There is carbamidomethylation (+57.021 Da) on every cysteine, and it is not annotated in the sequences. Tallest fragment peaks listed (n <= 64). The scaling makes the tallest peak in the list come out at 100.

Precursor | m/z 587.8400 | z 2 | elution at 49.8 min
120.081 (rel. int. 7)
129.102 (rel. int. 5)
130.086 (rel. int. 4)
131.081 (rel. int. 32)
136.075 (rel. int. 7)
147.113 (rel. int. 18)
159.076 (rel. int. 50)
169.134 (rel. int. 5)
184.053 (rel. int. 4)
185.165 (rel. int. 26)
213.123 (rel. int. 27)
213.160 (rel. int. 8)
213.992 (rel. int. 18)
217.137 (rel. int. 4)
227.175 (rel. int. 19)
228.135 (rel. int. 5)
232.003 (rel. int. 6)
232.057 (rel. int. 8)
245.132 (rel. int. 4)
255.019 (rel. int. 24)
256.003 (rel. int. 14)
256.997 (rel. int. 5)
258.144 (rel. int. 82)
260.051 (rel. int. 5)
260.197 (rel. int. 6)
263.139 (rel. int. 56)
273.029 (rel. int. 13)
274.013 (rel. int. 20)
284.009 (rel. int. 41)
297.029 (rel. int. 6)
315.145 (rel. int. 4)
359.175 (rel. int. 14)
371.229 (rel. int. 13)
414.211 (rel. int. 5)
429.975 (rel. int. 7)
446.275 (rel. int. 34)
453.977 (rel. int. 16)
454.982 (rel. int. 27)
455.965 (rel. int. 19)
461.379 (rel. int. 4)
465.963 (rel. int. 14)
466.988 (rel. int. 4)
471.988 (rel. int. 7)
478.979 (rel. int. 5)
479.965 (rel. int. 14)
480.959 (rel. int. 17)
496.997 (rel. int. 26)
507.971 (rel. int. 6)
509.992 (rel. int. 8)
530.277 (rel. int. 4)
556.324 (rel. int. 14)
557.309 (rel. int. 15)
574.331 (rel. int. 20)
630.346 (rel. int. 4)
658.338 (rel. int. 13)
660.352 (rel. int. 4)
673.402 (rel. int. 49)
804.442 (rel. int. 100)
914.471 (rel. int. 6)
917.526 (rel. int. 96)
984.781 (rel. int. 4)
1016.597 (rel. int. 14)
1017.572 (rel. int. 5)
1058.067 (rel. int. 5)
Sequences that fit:
- SAVLMVQWLK (prob. 0.90)
Modifications: none
Molecular formula: C55H91N13O13S
Calculated monoisotopic mass: 1173.6580 Da
Share of listed intensity explained: 55%
Precursor neutral mass: 1173.665 Da
Stretches of unproven order: S1-A2
Annotation: 129.102 -> y1-H2O; 130.086 -> y1-NH3; 131.081 -> a2; 147.113 -> y1; 159.076 -> b2; 185.165 -> int VL-CO; 213.160 -> int VL; 217.137 -> int LM-CO; 228.135 -> int VQ; 245.132 -> int LM; 258.144 -> b3; 260.197 -> y2; 315.145 -> int QW; 359.175 -> int MVQ; 371.229 -> b4; 414.211 -> int VQW; 446.275 -> y3; 556.324 -> y4-H2O; 557.309 -> y4-NH3; 574.331 -> y4; 673.402 -> y5; 804.442 -> y6; 917.526 -> y7; 1016.597 -> y8

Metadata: The material is from Homo sapiens. MS/MS fragmentation: HCD.